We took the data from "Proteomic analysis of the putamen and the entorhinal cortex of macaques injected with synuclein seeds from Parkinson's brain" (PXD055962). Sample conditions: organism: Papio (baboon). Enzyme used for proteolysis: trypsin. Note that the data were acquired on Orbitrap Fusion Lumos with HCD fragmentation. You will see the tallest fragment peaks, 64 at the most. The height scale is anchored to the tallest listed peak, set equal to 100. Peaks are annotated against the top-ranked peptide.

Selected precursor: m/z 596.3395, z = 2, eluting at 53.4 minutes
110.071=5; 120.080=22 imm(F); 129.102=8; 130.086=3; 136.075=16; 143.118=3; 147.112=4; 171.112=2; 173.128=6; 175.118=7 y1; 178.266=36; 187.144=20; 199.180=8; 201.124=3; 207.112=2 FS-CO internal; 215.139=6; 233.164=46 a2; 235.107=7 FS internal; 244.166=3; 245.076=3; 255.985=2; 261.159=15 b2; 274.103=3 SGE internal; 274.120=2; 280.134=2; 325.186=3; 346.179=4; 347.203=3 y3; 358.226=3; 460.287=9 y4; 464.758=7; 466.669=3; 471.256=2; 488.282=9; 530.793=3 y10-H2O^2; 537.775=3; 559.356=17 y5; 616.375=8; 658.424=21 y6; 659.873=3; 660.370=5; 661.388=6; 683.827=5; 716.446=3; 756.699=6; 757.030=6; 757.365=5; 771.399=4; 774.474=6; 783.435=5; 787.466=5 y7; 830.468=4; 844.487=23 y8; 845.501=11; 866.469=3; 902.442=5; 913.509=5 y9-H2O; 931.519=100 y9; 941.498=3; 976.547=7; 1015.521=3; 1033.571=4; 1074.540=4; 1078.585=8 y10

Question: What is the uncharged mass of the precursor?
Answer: It comes to 1190.664 Da, via (m/z − 1.00728) × 2.

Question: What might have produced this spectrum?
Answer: LFSGEVVLTAR
Estimated confidence: confident, 99%
Further peaks fit a co-eluting peptide: TLMALGSVAVTK/2 at m/z 595.84, with y1 147.112, b2 215.139, b3 346.179, y7 661.388, y8 774.474, y10 976.547